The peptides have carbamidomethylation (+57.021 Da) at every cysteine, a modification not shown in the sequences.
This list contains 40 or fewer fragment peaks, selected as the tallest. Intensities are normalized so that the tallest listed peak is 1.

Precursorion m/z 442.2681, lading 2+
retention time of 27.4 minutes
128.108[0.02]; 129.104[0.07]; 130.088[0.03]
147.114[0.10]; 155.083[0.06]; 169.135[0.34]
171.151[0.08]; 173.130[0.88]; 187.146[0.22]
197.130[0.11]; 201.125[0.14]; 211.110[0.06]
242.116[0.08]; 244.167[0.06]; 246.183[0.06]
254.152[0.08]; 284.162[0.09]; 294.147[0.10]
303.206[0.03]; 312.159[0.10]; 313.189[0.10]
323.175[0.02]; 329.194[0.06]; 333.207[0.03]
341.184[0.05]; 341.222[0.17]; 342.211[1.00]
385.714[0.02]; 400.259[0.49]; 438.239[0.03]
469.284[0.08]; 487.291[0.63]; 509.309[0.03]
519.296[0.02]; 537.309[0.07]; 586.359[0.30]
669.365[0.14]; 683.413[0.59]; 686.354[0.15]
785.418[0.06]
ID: SLPVSPGVK (99%)
PTMs: none
Intensity explained: 79%
Cleavages seen: 7 of 8
Protein: Pregnancy-specific beta-1-glycoprotein 9 (PSG9, Q00887)
Location: 279-287
Organism: Homo sapiens
Assigned peaks: y1+ 147.114, y2+ 246.183, y3+ 303.206, y4+ 400.259, y5+ 487.291, y6+ 586.359, y7+ 683.413, y7++ 342.211, b2+ 201.125, y1-H2O+ 129.104, y1-NH3+ 130.088, y5-H2O+ 469.284, y7-H2O++ 333.207, a2+ 173.130, int. PG 155.083, int. PV-CO 169.135, int. PV 197.130, int. SPG 242.116, int. PGV 254.152, int. PVS 284.162, int. VSPG 341.184, int. PVSPG 438.239, int. PVSPGV 537.309

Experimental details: The sample comes from Homo sapiens. The technique used to fragment the peptides was HCD.